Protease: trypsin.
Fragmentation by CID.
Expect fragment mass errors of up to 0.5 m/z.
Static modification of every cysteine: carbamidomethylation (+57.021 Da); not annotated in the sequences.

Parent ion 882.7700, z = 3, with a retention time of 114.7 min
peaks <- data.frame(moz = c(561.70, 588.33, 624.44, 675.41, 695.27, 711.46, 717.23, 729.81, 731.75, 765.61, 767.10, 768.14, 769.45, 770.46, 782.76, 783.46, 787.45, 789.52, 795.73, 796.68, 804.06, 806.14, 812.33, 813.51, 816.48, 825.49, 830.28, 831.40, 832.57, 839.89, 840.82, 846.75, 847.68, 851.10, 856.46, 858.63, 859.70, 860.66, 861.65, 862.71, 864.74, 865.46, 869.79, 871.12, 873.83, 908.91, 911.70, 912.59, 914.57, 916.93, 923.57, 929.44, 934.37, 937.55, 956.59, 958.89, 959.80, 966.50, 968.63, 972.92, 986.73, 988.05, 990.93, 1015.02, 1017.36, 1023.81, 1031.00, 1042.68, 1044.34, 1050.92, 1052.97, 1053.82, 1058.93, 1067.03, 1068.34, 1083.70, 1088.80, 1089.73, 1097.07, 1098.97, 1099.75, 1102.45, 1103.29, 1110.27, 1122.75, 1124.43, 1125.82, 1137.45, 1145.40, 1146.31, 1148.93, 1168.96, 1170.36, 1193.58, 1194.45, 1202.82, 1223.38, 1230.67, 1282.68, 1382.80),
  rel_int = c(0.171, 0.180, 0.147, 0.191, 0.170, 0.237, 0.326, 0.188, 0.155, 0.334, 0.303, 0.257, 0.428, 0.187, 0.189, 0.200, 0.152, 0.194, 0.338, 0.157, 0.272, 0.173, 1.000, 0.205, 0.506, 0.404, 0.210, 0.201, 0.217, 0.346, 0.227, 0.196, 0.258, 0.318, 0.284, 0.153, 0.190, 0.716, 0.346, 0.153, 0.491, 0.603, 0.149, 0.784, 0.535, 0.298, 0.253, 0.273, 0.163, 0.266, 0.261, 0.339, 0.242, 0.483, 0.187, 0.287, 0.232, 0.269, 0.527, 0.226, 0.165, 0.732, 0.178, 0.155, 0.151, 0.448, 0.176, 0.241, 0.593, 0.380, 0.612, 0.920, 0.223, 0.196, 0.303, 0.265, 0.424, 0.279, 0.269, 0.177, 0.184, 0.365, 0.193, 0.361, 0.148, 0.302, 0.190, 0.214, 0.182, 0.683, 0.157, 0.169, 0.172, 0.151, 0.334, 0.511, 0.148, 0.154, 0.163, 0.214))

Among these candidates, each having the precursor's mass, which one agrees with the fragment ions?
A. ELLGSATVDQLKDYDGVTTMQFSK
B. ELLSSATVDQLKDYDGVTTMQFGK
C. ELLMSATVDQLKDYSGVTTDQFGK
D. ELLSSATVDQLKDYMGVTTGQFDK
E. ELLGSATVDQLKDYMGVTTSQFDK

ELLSSATVDQLKDYDGVTTMQFGK, labeled B. Ion matches (b and y): 5 for A, 18 for B, 8 for C, 16 for D and 9 for E.

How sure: 0.99
Fragment assignments: 711.46: y6 | 812.33: y7 | 813.51: y7 iso1 | 839.89: b15^2+ or y23^3+ | 923.57: y16^2+ | 968.63: b18^2+ or y9 | 972.92: y17^2+ | 1023.81: y18^2+ | 1044.34: b10 | 1058.93: y19^2+ | 1102.45: y20^2+ | 1146.31: y21^2+ | 1202.82: y22^2+